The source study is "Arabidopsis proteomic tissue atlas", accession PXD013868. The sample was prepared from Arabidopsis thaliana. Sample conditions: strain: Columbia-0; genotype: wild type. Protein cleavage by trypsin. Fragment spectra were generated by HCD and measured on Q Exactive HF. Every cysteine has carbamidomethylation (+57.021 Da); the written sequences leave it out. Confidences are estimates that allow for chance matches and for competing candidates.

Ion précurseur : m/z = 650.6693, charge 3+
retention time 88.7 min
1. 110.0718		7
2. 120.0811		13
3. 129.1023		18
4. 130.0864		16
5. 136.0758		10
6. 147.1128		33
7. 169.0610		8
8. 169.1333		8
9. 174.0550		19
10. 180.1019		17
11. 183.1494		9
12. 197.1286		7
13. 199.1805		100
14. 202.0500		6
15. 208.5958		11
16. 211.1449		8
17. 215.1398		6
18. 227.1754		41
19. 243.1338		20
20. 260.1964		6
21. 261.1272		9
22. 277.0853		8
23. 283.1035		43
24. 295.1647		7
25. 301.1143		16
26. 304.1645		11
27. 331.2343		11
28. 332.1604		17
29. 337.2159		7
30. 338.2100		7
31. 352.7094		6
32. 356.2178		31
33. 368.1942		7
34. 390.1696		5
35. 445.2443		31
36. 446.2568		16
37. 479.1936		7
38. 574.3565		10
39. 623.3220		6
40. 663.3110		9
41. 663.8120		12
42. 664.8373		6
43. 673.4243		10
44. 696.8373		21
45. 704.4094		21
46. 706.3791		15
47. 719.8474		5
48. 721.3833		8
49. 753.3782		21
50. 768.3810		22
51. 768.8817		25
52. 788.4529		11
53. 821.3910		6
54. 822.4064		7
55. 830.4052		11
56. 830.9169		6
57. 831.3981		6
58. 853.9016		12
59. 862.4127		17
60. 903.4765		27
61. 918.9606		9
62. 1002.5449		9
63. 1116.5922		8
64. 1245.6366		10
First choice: LLW(+31.99)LM(+15.99)ENVDDVKDAIK (90%)
Mods: dioxidation on W3 and oxidation on M5
Precursor mass error: +2.3 ppm
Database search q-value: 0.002
Neutral mass: 1948.986 Da
Order not fixed by the main ion series: none
Marked peaks: y1 at 147.1128; y2 at 260.1964; y3 at 331.2343; y4 at 446.2568; y5 at 574.3565; y6 at 673.4243; y6^2+ at 337.2159; y7 at 788.4529; y8 at 903.4765; y9 at 1002.5449; y10 at 1116.5922; y11 at 1245.6366; y11^2+ at 623.3220; y12^2+ at 696.8373; y13^2+ at 753.3782; y14^2+ at 862.4127; y15^2+ at 918.9606; b2 at 227.1754; b3 at 445.2443; y1-18 at 129.1023; y1-17 at 130.0864; y12-64^2+ at 664.8373; y13-64^2+ at 721.3833; y14-17^2+ at 853.9016; a2 at 199.1805; internal LM(+15.99) at 261.1272; internal M(+15.99)E at 277.0853; internal LW(+31.99)-28 at 304.1645; internal LW(+31.99) at 332.1604; internal LM(+15.99)E at 390.1696; internal W(+31.99)LM(+15.99) at 479.1936